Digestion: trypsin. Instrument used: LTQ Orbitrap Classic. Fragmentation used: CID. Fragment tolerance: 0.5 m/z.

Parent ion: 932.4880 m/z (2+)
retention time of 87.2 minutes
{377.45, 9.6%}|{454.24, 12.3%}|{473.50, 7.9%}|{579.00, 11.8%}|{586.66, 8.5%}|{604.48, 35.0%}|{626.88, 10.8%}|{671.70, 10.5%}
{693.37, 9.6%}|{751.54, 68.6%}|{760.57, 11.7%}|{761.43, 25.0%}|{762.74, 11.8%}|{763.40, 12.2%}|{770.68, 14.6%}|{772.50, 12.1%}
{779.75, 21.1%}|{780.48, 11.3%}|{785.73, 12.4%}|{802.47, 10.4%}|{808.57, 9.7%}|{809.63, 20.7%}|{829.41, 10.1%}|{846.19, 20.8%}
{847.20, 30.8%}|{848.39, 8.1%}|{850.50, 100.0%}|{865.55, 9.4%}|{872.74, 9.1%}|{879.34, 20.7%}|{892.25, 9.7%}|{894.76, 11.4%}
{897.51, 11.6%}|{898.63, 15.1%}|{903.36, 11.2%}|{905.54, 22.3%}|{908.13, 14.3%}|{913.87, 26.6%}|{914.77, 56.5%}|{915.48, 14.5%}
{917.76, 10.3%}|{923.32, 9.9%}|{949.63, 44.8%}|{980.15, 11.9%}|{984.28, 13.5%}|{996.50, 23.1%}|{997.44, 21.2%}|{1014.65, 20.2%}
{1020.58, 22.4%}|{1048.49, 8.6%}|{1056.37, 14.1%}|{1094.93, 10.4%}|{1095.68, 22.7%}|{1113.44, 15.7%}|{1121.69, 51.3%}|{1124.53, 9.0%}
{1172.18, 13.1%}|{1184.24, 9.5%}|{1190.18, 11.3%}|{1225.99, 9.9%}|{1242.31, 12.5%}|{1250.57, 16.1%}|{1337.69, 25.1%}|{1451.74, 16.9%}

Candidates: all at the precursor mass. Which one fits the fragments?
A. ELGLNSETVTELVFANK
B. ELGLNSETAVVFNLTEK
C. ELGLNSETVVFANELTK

Option B. b and y ion matches: 5 for A, 13 for B and 6 for C.

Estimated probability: 99%
Assigned peaks: {"y3": 377.45, "y4-NH3": 473.50, "y5": 604.48, "y6": 751.54, "y7": 850.50, "b9-H2O": 897.51, "b9": 915.48, "y8": 949.63, "b10-H2O": 996.50, "b10": 1014.65, "y9": 1020.58, "b11-H2O": 1095.68, "b11": 1113.44, "y10": 1121.69, "y11": 1250.57, "y12": 1337.69, "y13": 1451.74}